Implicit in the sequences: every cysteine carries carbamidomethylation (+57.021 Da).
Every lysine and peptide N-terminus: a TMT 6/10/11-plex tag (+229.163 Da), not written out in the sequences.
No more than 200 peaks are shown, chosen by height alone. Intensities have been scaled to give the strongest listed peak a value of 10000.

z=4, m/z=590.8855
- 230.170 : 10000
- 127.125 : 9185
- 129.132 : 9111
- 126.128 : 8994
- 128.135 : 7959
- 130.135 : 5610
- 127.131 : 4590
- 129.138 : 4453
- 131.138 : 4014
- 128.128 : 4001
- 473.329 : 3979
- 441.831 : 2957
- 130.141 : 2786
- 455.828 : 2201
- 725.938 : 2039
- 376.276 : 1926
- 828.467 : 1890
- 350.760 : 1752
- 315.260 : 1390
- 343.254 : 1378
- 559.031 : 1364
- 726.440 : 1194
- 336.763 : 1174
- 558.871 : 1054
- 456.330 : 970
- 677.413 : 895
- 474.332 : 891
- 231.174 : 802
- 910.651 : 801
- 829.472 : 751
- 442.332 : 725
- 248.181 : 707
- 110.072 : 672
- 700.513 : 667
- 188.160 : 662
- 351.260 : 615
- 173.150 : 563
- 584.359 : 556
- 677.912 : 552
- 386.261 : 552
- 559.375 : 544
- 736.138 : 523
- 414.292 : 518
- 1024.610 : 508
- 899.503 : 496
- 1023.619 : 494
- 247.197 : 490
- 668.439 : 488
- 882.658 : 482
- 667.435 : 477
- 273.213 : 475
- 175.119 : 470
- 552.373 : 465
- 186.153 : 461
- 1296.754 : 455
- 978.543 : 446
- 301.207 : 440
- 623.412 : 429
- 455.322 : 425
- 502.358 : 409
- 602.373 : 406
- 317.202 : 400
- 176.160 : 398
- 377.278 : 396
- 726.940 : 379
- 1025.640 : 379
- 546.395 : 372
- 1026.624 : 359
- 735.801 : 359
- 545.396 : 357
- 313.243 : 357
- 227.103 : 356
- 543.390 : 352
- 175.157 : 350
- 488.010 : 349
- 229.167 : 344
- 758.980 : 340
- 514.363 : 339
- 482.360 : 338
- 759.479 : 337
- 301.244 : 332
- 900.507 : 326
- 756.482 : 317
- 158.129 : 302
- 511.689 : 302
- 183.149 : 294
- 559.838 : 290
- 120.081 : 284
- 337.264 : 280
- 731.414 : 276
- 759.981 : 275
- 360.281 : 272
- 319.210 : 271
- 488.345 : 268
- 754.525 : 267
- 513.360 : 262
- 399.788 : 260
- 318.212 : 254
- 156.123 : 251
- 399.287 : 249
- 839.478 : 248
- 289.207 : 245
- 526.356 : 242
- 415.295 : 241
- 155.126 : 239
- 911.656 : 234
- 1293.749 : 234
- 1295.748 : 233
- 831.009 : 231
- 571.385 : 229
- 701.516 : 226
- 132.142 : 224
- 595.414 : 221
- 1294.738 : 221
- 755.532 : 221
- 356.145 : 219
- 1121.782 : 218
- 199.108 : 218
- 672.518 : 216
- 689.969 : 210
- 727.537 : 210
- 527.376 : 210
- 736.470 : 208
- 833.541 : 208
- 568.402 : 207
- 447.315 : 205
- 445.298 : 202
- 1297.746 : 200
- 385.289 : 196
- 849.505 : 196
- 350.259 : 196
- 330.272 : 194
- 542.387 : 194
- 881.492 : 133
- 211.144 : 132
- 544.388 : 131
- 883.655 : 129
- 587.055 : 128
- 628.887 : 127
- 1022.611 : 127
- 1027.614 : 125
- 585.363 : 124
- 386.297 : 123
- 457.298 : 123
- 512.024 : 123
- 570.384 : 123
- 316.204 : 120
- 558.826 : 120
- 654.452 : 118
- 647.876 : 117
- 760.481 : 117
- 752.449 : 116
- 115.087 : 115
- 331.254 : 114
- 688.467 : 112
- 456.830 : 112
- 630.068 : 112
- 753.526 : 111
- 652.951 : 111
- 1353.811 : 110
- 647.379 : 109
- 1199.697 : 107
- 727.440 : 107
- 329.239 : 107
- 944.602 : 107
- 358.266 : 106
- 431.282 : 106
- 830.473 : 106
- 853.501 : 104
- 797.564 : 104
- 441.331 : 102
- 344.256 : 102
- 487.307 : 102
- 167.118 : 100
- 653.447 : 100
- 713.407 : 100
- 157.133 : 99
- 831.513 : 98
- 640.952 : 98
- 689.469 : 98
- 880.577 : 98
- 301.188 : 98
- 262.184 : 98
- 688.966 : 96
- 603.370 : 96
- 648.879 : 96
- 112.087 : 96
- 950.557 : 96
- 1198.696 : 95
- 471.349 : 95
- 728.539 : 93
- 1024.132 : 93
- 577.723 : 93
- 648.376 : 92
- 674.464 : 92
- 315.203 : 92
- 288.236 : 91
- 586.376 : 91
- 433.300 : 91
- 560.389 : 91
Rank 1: LKPLPPKAPEEPK
Posterior probability: 99%
Modifications: only the fixed ones | Molecular formula: C100[13C]16H194N20[15N]4O26 | Theoretical neutral mass: 2359.5014 Da | Precursor error: +4.9 ppm | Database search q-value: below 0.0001 | Protein's organism: Mus musculus | Residues whose order the peaks leave open: none
Peak labels: reporter ion = 126.128, reporter ion = 127.125, reporter ion = 127.131, reporter ion = 128.128, reporter ion = 128.135, reporter ion = 129.132, reporter ion = 129.138, reporter ion = 130.135, reporter ion = 130.141, reporter ion = 131.138, reporter ion iso1 = 132.142, intact tag = 230.170, intact tag iso1 = 231.174, a1 = 315.260, b1 = 343.254, b1 iso1 = 344.256, b2^2+ = 350.760, b2^2+ iso1 = 351.260, internal-PEE = 356.145, y1-H2O = 358.266, y1 = 376.276, y1 iso1 = 377.278, b3^2+ = 399.287, b4-NH3^2+ = 447.315, y2-H2O = 455.322, b4^2+ = 455.828, b4^2+ iso1 = 456.330, b4^2+ iso2 = 456.830, y2 = 473.329, y2 iso1 = 474.332, b7^3+ = 488.010, b7^3+ iso1 = 488.345, b8^3+ = 511.689, b8^3+ iso1 = 512.024, internal-PKA = 526.356, internal-PPK = 552.373, internal-KPL = 568.402, y3-H2O = 584.359, y3-H2O iso1 = 585.363, p-H2O^4+ = 586.376, b10^3+ = 587.055, y3 = 602.373, internal-PPKA = 623.412, y7^2+ = 628.887, b11^3+ = 630.068, a2 = 672.518, y8^2+ = 677.413, y8^2+ iso1 = 677.912, b2 = 700.513, b2 iso1 = 701.516, y4-H2O = 713.407, y9^2+ = 725.938, y9^2+ iso1 = 726.440, y9^2+ iso2 = 726.940, y9^2+ iso3 = 727.440, y4 = 731.414, internal-PKAPE = 752.449, b3 = 797.564, y5 = 828.467, y5 iso1 = 829.472, y5 iso2 = 830.473, y11^2+ = 831.009, y11^2+ iso1 = 831.513, internal-PLPPKA = 833.541, internal-PPKAPE = 849.505, y6-H2O = 881.492, a4 = 882.658, a4 iso1 = 883.655, y6 = 899.503, y6 iso1 = 900.507, b4 = 910.651, b4 iso1 = 911.656, b11^2+ = 944.602, y8 = 1353.811

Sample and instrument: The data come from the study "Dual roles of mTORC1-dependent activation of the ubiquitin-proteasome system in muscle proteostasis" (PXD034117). The sample is from Mus musculus. Conditions of this sample: material: skeletal muscle. Protease used: trypsin. Which instrument? Q Exactive HF.